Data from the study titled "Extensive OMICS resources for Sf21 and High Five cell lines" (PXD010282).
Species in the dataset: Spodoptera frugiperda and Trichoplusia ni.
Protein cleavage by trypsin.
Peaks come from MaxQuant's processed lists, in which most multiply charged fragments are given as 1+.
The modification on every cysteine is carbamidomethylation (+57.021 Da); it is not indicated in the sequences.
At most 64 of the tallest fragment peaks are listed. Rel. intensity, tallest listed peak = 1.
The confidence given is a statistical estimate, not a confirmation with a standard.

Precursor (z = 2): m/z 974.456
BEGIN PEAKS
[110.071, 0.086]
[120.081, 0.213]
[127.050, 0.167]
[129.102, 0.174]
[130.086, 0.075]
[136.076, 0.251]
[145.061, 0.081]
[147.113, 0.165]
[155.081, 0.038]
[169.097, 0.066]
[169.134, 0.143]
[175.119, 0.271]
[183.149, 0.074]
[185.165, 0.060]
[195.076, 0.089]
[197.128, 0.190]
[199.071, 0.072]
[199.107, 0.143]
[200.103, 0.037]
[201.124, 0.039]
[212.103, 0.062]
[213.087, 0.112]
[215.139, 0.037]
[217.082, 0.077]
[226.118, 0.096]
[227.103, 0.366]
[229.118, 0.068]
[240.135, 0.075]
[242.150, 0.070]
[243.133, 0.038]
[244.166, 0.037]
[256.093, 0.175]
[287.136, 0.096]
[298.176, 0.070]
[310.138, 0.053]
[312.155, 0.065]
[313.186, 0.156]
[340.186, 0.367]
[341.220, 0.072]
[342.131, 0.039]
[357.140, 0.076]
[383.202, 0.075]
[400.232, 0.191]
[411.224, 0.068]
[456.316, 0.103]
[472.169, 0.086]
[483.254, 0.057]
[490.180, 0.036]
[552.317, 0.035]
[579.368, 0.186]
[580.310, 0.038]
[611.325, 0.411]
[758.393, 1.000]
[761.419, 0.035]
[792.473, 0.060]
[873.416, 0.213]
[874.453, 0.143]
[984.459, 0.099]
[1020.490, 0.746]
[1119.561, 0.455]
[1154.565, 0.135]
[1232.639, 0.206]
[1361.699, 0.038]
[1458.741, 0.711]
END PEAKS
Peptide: GSETDPELVFDFPNPQR, probability 0.99
Theoretical neutral mass: 1946.9010 Da | Bonds covered: 11 of 16
Interpreted peaks: 120.081 = imm F | 127.050 = b2-H2O | 145.061 = b2 | 175.119 = y1 | 199.071 = SE-H2O internal | 199.107 = PE-CO internal | 212.103 = PN internal | 213.087 = DP internal | 215.139 = EL-CO internal | 217.082 = SE internal | 226.118 = PQ internal | 227.103 = PE internal | 243.133 = EL internal | 256.093 = b3-H2O | 340.186 = PEL internal | 342.131 = DPE internal | 357.140 = b4-H2O | 383.202 = y3-NH3 | 400.232 = y3 | 472.169 = b5-H2O | 490.180 = b5 | 611.325 = y5 | 758.393 = y6 | 873.416 = y7 | 1020.490 = y8 | 1119.561 = y9 | 1232.639 = y10 | 1361.699 = y11 | 1458.741 = y12